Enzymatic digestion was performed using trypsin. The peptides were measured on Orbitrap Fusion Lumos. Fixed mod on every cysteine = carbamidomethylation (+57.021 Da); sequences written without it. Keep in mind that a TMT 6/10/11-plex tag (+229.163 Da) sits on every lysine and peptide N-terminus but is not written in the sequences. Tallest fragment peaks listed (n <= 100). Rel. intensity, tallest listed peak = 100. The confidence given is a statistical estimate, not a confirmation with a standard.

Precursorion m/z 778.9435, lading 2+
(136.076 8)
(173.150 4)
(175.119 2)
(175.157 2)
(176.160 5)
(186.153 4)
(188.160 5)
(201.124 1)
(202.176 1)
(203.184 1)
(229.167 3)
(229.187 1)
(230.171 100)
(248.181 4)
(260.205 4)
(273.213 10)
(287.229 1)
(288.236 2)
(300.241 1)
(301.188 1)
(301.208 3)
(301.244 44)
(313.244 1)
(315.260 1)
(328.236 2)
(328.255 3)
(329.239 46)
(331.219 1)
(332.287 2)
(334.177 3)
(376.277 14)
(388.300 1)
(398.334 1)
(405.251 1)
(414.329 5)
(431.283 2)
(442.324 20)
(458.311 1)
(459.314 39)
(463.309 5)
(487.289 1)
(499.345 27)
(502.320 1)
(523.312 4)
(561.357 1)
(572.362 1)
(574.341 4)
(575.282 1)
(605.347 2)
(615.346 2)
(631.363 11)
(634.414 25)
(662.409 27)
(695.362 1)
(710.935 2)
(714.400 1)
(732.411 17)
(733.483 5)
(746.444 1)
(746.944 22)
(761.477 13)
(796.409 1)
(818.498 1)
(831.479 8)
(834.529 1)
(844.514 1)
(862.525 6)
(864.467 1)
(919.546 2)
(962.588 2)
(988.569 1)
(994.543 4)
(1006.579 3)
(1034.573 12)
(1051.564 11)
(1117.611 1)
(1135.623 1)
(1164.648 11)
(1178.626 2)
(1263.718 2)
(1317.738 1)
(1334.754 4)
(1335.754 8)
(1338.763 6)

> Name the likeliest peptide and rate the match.
* VLGYVTGDM(+15.99)K | very strong

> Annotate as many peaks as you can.
m/z 376.277: y1
m/z 523.312: y2
m/z 695.362: y4
m/z 796.409: y5
m/z 329.239: b1
m/z 442.324: b2
m/z 499.345: b3
m/z 662.409: b4
m/z 761.477: b5
m/z 862.525: b6
m/z 919.546: b7
m/z 1034.573: b8
m/z 459.314: y2-CH4SO
m/z 574.341: y3-CH4SO
m/z 631.363: y4-CH4SO
m/z 732.411: y5-CH4SO
m/z 831.479: y6-CH4SO
m/z 994.543: y7-CH4SO
m/z 1051.564: y8-CH4SO
m/z 1164.648: y9-CH4SO
m/z 844.514: b6-H2O
m/z 1117.611: b9-CH4SO
m/z 301.244: a1
m/z 414.329: a2
m/z 634.414: a4
m/z 733.483: a5
m/z 834.529: a6
m/z 1006.579: a8
m/z 746.944: parent-CH4SO++
m/z 334.177: int LGY
m/z 136.076: imm. Y
m/z 230.171: whole tag

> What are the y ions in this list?
y1, y2, y4 and y5.

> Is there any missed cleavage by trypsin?
No.